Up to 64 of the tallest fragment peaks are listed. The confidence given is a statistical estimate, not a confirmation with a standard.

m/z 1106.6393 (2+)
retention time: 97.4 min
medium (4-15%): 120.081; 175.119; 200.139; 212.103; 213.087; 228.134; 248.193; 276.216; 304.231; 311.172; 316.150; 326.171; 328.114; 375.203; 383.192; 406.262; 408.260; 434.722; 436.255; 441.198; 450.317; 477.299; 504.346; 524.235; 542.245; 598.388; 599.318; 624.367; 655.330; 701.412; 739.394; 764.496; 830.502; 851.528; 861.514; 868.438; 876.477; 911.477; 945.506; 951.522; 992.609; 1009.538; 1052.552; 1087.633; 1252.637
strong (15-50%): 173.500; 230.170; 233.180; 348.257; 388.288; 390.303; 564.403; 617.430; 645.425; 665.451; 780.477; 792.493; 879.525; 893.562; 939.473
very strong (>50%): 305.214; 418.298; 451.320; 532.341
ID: [TMTpro]-LNLFSLDPDIDTLK[TMTpro], 0.99
Modifications: a TMTpro tag on the N-terminus and a TMTpro tag on K14
Calculated monoisotopic mass: 2211.2648 Da
Explained intensity: 64%
Bond coverage: 11 of 13
Source protein: Dedicator of cytokinesis 10 (Dock10, A0ABK0KZN9)
Protein positions: 370-383
Order not shown by the fragments: D7-D9
Fragment annotation: 120.08 -> immonium F | 200.14 -> internal NL-CO | 213.09 -> internal DP | 228.13 -> internal NL | 305.21 -> cleaved tag | 316.15 -> internal SLD | 326.17 -> internal LDP | 328.11 -> internal DPD | 375.20 -> internal NLF | 390.30 -> a1 | 418.30 -> b1 | 441.20 -> internal LDPD | 451.32 -> y1 | 504.35 -> a2 | 532.34 -> b2 | 542.25 -> internal PDIDT | 564.40 -> y2 | 617.43 -> a3 | 645.43 -> b3 | 655.33 -> internal PDIDTL | 665.45 -> y3 | 764.50 -> a4 | 780.48 -> y4 | 792.49 -> b4 | 851.53 -> a5 | 861.51 -> b5-H2O | 879.53 -> b5 | 893.56 -> y5 | 992.61 -> b6 | 1087.63 -> y7-H2O

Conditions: Source organism: Rattus norvegicus. Cleavage enzyme: trypsin. Fragment spectra were generated by HCD and measured on Orbitrap Fusion.